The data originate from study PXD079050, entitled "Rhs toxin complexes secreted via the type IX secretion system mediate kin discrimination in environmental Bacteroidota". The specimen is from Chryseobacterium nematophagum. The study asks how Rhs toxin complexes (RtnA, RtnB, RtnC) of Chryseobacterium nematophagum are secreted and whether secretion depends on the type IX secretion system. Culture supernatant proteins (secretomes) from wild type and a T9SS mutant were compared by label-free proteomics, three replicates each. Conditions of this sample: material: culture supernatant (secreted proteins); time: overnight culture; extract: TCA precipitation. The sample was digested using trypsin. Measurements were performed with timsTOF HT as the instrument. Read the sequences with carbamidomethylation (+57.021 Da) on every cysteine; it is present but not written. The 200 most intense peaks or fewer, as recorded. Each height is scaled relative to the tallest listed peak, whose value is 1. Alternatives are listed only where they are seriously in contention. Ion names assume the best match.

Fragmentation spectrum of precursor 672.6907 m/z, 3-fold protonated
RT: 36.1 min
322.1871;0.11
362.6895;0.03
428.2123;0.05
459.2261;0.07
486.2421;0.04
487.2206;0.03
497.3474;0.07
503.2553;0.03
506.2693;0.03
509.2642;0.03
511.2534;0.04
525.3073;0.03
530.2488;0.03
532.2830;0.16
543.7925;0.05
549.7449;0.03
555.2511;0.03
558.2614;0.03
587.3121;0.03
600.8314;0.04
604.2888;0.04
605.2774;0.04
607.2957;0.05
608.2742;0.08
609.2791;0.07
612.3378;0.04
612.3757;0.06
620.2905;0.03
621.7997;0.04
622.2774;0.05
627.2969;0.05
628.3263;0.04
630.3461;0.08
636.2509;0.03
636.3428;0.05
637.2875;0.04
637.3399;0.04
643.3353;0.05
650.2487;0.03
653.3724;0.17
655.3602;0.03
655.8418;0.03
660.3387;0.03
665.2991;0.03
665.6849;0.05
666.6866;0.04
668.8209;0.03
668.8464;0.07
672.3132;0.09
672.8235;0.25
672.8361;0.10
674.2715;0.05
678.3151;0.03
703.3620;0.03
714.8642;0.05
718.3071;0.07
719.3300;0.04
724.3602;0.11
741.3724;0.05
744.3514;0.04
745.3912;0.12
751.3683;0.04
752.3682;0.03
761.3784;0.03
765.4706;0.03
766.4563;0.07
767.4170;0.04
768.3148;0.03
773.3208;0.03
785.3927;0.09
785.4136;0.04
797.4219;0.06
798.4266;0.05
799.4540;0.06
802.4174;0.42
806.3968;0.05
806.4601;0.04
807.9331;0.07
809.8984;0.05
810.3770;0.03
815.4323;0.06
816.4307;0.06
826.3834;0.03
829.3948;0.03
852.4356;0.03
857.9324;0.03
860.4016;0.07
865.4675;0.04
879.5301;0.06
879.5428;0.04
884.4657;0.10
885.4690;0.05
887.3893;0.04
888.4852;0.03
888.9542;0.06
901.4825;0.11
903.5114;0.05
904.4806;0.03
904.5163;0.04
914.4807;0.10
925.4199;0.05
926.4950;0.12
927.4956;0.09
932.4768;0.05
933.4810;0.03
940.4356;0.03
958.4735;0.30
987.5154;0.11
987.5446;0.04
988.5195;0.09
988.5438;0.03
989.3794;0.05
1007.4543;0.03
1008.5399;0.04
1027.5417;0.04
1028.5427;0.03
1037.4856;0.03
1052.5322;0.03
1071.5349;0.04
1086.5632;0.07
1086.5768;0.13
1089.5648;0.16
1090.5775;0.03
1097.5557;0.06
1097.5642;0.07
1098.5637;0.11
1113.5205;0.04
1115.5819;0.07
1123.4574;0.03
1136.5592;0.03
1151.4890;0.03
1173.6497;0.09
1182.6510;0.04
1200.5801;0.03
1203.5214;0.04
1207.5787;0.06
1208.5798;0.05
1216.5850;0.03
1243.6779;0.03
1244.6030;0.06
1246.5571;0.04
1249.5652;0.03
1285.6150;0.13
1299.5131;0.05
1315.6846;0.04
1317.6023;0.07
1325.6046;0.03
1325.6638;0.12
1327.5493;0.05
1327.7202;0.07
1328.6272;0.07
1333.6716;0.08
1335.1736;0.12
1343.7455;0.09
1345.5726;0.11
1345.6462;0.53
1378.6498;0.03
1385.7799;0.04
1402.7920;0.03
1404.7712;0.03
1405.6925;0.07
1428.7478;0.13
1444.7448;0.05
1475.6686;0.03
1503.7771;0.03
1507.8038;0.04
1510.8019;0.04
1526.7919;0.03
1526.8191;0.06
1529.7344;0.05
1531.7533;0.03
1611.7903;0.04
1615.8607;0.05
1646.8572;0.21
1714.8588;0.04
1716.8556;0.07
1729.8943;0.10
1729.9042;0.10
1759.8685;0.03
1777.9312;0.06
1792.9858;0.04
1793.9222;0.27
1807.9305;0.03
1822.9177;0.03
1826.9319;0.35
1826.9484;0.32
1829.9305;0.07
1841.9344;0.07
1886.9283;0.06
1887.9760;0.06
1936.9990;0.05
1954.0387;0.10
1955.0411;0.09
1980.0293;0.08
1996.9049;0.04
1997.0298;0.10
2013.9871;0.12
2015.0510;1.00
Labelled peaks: 532.2830 (y4) | 745.3912 (y6) | 802.4174 (y7) | 901.4825 (y8) | 1089.5648 (y10) | 809.8984 (y14++) | 1887.9760 (y17) | 497.3474 (b5) | 612.3757 (b6) | 1115.5819 (b10) | 636.3428 (b12++) | 1841.9344 (b17) | 785.3927 (y7-NH3) | 884.4657 (y8-NH3) | 486.2421 (y9-NH3++) | 1200.5801 (y11-H2O) | 751.3683 (y13-H2O++) | 506.2693 (b9-NH3++) | 1097.5642 (b10-H2O) | 1098.5637 (b10-NH3) | 885.4690 (y8-NH3 isotope) | 1090.5775 (y10 isotope)
Match: KGLVVDWQ[+0.9840]TSVGNVDNKR
Confidence: highly likely
Also possible: -
Modified residues: deamidation on Q8; Formula: C87H142N26O29; Calculated monoisotopic mass: 2015.0436 Da; Error: +3.3 ppm; Explained intensity: 14%; Measured neutral mass: 2015.050 Da; Order not shown by the fragments: G2-V4, W7-Q8, T9-S10, N13-V14, D15-K17